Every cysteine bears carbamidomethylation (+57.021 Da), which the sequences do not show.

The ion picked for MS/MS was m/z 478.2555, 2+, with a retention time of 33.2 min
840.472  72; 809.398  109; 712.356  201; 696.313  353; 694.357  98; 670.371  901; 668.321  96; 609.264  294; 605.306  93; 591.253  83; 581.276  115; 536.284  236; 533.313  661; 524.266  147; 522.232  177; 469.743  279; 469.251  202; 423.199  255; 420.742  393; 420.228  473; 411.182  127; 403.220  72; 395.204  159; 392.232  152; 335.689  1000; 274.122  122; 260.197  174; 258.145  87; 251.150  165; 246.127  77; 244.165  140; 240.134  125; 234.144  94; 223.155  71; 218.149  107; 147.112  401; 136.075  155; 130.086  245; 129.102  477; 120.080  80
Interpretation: (+43.01)-EIHLCLK, low; or (+43.01)-EILHCLK, very low
These differ by one swap of neighbours.
Neutral mass: 954.496 Da
Peaks accounted for, taking the likeliest candidate:
129.102 → y1-H2O
130.086 → y1-NH3
147.112 → y1
223.155 → internal IH-CO
246.127 → internal LC-CO
251.150 → internal IH
258.145 → a2
260.197 → y2
274.122 → internal LC
335.689 → y5^2
392.232 → y6^2
395.204 → a3
411.182 → internal HLC
420.228 → y3
423.199 → b3
469.251 → precursor-H2O^2
469.743 → precursor-NH3^2
524.266 → internal IHLC
533.313 → y4
536.284 → b4
668.321 → a5
670.371 → y5
696.313 → b5
809.398 → b6

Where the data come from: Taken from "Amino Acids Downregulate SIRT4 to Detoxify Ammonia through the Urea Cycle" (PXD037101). The biological material was derived from Mus musculus. Recorded for this sample: material: liver; extract: carbamyl-lysine peptide immunoenrichment. The protein sample was treated with trypsin for digestion. Spectra were recorded on Orbitrap Fusion Lumos using HCD fragmentation.